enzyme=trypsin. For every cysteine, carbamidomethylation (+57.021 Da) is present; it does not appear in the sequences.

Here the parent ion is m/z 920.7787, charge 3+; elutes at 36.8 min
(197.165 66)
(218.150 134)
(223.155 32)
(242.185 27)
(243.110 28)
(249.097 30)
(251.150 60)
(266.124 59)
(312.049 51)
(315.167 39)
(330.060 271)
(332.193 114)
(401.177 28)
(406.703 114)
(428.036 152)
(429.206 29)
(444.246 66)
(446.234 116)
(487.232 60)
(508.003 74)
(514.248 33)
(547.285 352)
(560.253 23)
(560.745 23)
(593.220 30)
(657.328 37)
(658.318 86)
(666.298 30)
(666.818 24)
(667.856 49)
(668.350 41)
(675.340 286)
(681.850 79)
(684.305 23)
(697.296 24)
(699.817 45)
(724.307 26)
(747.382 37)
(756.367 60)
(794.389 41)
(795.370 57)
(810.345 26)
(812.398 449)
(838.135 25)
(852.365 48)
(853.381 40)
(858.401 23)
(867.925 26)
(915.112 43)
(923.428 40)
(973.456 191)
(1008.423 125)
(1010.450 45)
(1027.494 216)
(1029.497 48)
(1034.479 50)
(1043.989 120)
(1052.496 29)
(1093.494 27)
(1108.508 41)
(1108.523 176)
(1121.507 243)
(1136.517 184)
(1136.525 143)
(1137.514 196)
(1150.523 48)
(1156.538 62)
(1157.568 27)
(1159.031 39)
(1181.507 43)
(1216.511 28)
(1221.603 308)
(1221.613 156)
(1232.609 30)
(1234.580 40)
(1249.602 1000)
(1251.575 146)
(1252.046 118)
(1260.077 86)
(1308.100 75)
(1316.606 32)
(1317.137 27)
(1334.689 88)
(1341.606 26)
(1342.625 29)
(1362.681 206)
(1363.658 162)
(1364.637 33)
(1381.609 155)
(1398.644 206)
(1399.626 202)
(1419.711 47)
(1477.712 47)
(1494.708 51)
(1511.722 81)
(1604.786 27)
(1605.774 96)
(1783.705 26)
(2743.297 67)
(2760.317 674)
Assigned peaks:
- 218.15: y2
- 332.19: y3
- 446.23: y4
- 547.29: y5
- 675.34: y6
- 812.40: y7
- 406.70: y7²⁺
- 1027.49: y9
- 514.25: y9²⁺
- 1156.54: y10
- 1341.61: y12
- 1398.64: y13
- 699.82: y13²⁺
- 1511.72: y14
- 756.37: y14²⁺
- 1159.03: y20²⁺
- 1260.08: y22²⁺
- 1316.61: y23²⁺
- 242.19: b2
- 444.25: b4
- 973.46: b8
- 487.23: b8²⁺
- 1136.53: b9
- 1249.60: b10
- 1362.68: b11
- 681.85: b11²⁺
- 1419.71: b12
- 1604.79: b14
- 315.17: y3-NH3
- 429.21: y4-NH3
- 657.33: y6-H2O
- 658.32: y6-NH3
- 794.39: y7-H2O
- 795.37: y7-NH3
- 923.43: y8-NH3
- 1010.45: y9-NH3
- 1381.61: y13-NH3
- 1494.71: y14-NH3
- 1150.52: y20-NH3²⁺
- 1251.58: y22-NH3²⁺
- 1308.10: y23-NH3²⁺
- 560.25: b9-NH3²⁺
- 858.40: b15-H2O²⁺
- 1034.48: b18-H2O²⁺
- 1108.52: a9
- 1221.61: a10
- 1334.69: a11
- 915.11: parent-NH3³⁺
- 2760.32: parent
- 243.11: internal GGQ
- 266.12: internal QH
- 401.18: internal ERD
Putative peptide: KLSDEERDYIIGGQESQHQTNNAK
Estimated probability: 0.99
Could also be: n/a
Modified residues: none
Elemental formula: C114H182N36O44
Theoretical neutral mass: 2759.3111 Da
Mass error: +1.2 ppm
Explained intensity: 65%
Bonds covered: 16 of 23
Measured neutral mass: 2759.314 Da
Stretches of unproven order: S3-D4, E5-D8, G13-Q14, S16-Q17, A23-K24